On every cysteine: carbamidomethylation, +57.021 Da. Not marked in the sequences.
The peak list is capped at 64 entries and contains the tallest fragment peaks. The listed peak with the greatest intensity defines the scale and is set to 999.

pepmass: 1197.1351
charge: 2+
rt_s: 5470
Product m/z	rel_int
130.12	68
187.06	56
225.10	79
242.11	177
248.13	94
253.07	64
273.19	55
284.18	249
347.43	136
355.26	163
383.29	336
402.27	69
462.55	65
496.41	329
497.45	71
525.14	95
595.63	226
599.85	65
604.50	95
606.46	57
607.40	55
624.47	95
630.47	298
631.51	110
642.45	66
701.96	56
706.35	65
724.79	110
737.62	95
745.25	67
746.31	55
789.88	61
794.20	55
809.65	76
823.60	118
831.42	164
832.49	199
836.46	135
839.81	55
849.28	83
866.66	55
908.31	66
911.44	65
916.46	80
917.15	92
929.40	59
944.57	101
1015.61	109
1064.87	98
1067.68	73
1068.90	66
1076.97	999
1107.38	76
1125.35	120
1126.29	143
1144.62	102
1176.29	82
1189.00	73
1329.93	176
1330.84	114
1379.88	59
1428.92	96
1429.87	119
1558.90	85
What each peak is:
m/z 248.13: y2
m/z 347.43: y3
m/z 462.55: y4
m/z 630.47: y6
m/z 831.42: y8
m/z 944.57: y9
m/z 1015.61: y10
m/z 1144.62: y11
m/z 1329.93: y13
m/z 1428.92: y14
m/z 1076.97: y21++
m/z 242.11: b2
m/z 525.14: b5
m/z 624.47: b6
m/z 737.62: b7
m/z 836.46: b8
m/z 1064.87: b10
m/z 130.12: y1-NH3
m/z 1067.68: y21-H2O++
m/z 225.10: b2-NH3
m/z 606.46: b6-H2O
m/z 631.51: y6 isotope
m/z 1330.84: y13 isotope
Interpretation: IQPGEVIVEVGQEAISNPADVTK 99%
Modified residues: none
Matched intensity: 46%

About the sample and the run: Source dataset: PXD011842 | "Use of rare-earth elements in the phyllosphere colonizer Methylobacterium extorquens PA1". Source organism: Methylorubrum extorquens PA1. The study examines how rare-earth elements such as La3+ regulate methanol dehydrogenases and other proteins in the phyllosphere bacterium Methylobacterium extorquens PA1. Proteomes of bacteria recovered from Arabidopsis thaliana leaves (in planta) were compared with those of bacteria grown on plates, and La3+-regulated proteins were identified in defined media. Conditions of this sample: strain: PA1; material: bacterial cells. enzyme=trypsin. Tandem mass spectra were obtained on Orbitrap Fusion by means of HCD fragmentation. Fragment masses are of low resolution, good to about 0.5 m/z.